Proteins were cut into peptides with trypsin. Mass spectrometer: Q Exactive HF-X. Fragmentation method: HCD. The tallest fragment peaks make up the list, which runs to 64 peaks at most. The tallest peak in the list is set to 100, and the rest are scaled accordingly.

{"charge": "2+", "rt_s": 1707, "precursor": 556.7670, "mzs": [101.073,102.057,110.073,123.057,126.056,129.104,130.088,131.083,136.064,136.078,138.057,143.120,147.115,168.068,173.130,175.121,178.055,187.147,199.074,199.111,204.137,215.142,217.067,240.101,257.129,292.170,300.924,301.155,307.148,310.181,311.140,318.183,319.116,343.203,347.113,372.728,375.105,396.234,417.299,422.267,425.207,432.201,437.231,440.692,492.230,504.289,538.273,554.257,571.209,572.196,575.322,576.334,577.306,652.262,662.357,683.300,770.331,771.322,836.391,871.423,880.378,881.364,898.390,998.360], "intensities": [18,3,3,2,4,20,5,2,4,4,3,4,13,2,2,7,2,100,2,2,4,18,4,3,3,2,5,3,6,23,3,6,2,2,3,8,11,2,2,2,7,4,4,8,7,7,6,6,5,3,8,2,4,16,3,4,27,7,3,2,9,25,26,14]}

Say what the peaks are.
- y1+, 147.115
- y2+, 310.181
- y3+, 425.207
- y4+, 554.257
- y5+, 683.300
- y6+, 770.331
- y7+, 898.390
- b2+, 215.142
- b3+, 343.203
- y1-H2O+, 129.104
- y1-NH3+, 130.088
- y2-H2O+, 292.170
- y7-H2O+, 880.378
- y7-NH3+, 881.364
- y7-H2O++, 440.692
- a2+, 187.147
- imm(Q), 101.073
- imm(E), 102.057
- imm(Y), 136.078

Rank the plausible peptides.
TLQSEEDYK
Confidence in the match: confident, 99%
Runners-up: none found

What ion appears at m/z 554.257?
The peak at m/z 554.257 is assigned to y4+, which represents the last 4 residues (EDYK), charge 1+.

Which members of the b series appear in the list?
b2 and b3.

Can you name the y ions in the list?
y1, y2, y3, y4, y5, y6 and y7.